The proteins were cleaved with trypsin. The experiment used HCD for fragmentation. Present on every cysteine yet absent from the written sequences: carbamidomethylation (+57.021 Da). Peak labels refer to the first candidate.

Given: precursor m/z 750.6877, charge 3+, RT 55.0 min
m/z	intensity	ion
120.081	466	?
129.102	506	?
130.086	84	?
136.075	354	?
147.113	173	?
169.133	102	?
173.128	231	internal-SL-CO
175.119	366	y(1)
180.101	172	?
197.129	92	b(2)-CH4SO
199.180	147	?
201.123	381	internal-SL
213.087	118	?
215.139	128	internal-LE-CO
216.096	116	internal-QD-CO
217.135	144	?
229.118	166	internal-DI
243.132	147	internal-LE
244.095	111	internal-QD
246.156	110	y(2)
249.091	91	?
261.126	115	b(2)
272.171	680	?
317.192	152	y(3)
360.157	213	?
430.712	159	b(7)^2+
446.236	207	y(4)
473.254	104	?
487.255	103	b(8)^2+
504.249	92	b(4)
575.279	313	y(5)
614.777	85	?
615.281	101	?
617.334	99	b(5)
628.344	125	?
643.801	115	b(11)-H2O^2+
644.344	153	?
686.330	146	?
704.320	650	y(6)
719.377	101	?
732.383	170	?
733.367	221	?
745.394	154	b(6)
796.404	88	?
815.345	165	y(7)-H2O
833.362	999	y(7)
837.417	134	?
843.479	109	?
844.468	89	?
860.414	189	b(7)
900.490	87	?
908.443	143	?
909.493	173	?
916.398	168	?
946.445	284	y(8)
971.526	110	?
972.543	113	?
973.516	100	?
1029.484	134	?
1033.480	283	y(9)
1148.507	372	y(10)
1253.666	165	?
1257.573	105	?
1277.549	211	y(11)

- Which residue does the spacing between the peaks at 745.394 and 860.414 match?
  A difference of 115.020 is observed; it matches aspartate (D), residue mass 115.027.

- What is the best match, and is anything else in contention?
  LM[Oxidation]KDIQDLEDSLEEEEAAR
How sure: 99%
Other candidates: none

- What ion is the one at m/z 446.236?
  The identity of the m/z 446.236 peak is y(4): the last 4 residues (EAAR), charge 1+.

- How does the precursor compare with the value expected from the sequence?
  Error in ppm: +1.9 (calculated m/z 750.6863).

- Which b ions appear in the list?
  b2, b4, b5, b6, b7 and b8.